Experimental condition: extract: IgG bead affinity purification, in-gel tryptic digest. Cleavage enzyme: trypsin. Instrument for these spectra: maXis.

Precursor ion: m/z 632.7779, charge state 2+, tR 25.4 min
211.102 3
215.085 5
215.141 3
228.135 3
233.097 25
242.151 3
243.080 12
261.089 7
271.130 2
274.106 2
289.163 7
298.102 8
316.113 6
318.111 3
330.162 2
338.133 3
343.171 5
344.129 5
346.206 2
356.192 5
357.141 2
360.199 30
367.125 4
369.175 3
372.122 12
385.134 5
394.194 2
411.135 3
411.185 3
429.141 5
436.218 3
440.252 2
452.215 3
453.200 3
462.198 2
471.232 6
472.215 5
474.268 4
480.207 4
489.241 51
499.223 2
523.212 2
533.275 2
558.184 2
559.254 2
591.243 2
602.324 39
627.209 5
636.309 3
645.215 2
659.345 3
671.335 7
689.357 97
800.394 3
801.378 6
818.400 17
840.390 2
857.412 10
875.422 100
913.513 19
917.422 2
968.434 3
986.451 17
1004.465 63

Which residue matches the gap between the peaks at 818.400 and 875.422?
Gap of 57.022 observed, consistent with residue mass 57.021 for glycine (G).

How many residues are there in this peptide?
11 residues long.

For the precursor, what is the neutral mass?
1263.541 Da = 2 × (m/z − 1.00728).

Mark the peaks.
233.10 (a2); 243.08 (b2-H2O); 261.09 (b2); 289.16 (y2); 298.10 (internal EGE-H2O); 316.11 (internal EGE); 318.11 (internal MEG); 343.17 (y3-NH3); 360.20 (y3); 372.12 (b3-H2O); 429.14 (b4-H2O); 471.23 (y4-H2O); 472.22 (y4-NH3); 489.24 (y4); 558.18 (b5-H2O); 559.25 (y10-H2O++); 602.32 (y5); 645.22 (b6-H2O); 689.36 (y6); 800.39 (y7-H2O); 801.38 (y7-NH3); 818.40 (y7); 857.41 (y8-H2O); 875.42 (y8); 986.45 (y9-H2O); 1004.47 (y9)

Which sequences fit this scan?
#1 EMEGESLEANR (confidence 0.99)

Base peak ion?
The peak at m/z 875.422 comes from y8, that is, the last 8 residues (GESLEANR), charge 1+.

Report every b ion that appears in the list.
b2.